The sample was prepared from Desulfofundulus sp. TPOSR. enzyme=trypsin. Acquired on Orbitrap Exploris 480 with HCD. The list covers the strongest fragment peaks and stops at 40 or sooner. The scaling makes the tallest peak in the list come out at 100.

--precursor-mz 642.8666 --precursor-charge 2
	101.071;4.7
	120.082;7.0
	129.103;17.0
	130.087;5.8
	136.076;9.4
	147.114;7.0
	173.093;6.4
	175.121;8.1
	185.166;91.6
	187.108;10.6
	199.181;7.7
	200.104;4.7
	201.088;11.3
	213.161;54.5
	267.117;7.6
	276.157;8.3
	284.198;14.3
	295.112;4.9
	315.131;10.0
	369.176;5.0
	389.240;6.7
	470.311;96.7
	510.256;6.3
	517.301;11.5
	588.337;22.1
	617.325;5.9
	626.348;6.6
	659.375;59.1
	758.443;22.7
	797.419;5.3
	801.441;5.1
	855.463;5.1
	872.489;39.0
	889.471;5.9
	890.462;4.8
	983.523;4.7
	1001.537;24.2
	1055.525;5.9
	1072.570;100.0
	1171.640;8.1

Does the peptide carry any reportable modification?
No, none to report.

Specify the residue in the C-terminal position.
Lysine [K].

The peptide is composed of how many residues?
The peptide has 12 residues.

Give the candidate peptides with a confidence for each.
LVAENVAAQIEK (99%)

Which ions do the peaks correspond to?
101.071 is imm(Q), 129.103 is y_1-H2O, 130.087 is y_1-NH3, 147.114 is y_1, 173.093 is AE-CO internal, 185.166 is a_2, 200.104 is AQ internal, 201.088 is AE internal, 213.161 is b_2, 276.157 is y_2, 284.198 is b_3, 315.131 is AEN internal, 389.240 is y_3, 510.256 is b_5-NH3, 517.301 is y_4, 588.337 is y_5, 626.348 is b_6, 659.375 is y_6, 758.443 is y_7, 855.463 is y_8-NH3, 872.489 is y_8, 983.523 is y_9-H2O, 1001.537 is y_9, 1072.570 is y_10, 1171.640 is y_11

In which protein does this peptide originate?
Small ribosomal subunit protein uS3 (rpsC, A0A1M6G884, Desulfofundulus thermosubterraneus), residues 115 to 126.